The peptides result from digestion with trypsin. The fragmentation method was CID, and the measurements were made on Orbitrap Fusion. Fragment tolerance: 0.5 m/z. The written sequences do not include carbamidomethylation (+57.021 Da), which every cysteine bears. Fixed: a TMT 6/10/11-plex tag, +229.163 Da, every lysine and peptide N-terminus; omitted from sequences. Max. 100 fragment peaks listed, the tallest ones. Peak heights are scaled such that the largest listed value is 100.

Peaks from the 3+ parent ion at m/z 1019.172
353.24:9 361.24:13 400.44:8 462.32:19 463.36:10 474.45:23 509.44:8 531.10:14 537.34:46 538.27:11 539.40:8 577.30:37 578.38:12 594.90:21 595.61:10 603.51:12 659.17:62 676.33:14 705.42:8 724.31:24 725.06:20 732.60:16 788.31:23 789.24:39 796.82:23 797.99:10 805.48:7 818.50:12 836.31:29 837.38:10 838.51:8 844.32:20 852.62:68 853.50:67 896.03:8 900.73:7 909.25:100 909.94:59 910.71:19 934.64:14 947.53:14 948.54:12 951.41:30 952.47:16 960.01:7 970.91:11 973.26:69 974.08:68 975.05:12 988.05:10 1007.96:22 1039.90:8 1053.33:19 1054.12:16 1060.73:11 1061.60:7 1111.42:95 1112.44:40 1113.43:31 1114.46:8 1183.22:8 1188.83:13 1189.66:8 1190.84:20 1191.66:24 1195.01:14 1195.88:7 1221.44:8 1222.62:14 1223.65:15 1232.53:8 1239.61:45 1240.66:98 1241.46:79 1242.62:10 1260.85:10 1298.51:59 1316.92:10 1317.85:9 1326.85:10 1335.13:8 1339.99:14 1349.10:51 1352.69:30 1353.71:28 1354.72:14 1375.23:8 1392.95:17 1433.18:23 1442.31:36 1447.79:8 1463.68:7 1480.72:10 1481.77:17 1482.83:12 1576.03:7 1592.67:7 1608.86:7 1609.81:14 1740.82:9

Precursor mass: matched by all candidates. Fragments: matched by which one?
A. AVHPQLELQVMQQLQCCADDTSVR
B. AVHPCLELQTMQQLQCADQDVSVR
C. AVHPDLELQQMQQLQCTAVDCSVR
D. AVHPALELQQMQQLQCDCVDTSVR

Answer: D

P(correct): 99%
Identified fragments: {"b5++": 353.24, "y3": 361.24, "b2": 400.44, "y4": 462.32, "b7++": 474.45, "a3": 509.44, "b8++": 531.10, "b3": 537.34, "b3 M+1": 538.27, "y5": 577.30, "y5 M+1": 578.38, "b9++": 594.90, "b10++": 659.17, "y6": 676.33, "b5": 705.42, "b11++": 724.31, "b12++": 788.31, "b6": 818.50, "y7": 836.31, "y7 M+1": 837.38, "b13++": 852.62, "b14++": 909.25, "y15++": 934.64, "b7": 947.53, "y8": 951.41, "y8 M+1": 952.47, "b15++": 973.26, "b16++": 1053.33, "b8": 1060.73, "b8 M+1": 1061.60, "y9": 1111.42, "y9 M+1": 1112.44, "b9": 1188.83, "b9 M+1": 1189.66, "b18++": 1190.84, "y10-H2O": 1221.44, "y10": 1239.61, "y11": 1352.69, "y11 M+1": 1353.71, "b11": 1447.79, "y12-NH3": 1463.68, "y12": 1480.72, "b12": 1576.03, "y13": 1608.86}